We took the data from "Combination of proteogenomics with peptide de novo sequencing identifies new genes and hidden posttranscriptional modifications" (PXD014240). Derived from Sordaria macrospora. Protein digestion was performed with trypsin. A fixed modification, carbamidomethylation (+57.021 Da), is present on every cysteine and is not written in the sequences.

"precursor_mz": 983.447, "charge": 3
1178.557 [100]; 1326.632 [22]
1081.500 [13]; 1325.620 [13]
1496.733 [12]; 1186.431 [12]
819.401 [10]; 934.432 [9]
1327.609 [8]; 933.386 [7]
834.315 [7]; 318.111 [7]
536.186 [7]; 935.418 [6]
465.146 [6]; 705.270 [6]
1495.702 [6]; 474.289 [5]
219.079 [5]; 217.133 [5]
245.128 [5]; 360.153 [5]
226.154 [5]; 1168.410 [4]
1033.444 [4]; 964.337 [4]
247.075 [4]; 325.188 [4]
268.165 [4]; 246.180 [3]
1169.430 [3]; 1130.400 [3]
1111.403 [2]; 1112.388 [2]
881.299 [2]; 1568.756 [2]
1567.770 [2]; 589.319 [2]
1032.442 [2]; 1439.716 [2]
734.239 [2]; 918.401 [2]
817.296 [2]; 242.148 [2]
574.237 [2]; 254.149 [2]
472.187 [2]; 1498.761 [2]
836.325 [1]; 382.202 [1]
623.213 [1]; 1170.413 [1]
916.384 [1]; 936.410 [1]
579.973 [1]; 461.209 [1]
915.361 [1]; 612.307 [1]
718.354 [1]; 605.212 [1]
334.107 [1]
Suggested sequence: DMAM(+15.99)ASEETFGPVAGLFPFDTEDEVVK 90%; alternatively DM(+15.99)AMASEETFGPVAGLFPFDTEDEVVK 10%
Theoretical neutral mass: 2947.3143 Da
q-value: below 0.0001
Protein: Succinate-semialdehyde dehydrogenase (SMACR_00212, A0A8S9A7Z7)
Location: 427-453
Protein's organism: Sordaria macrospora
Labelled peaks for the first candidate: 217.133 is int FP-CO, 219.079 is a2, 242.148 is int AGL, 245.128 is int FP, 246.180 is y2, 247.075 is b2, 254.149 is int GPV, 268.165 is int PVA, 318.111 is b3, 325.188 is int GPVA, 360.153 is int PFD, 465.146 is b4, 472.187 is b5-CH4SO, 474.289 is y4, 536.186 is b5, 589.319 is y5, 605.212 is b6-H2O, 623.213 is b6, 705.270 is int PFDTED, 718.354 is y6, 734.239 is b7-H2O, 817.296 is b8-CH4SO, 819.401 is y7, 881.299 is b8, 934.432 is y8, 964.337 is b9-H2O, 1081.500 is y9, 1111.403 is b10-H2O, 1168.410 is b11-H2O, 1178.557 is y10, 1186.431 is b11, 1325.620 is y11, 1495.702 is y13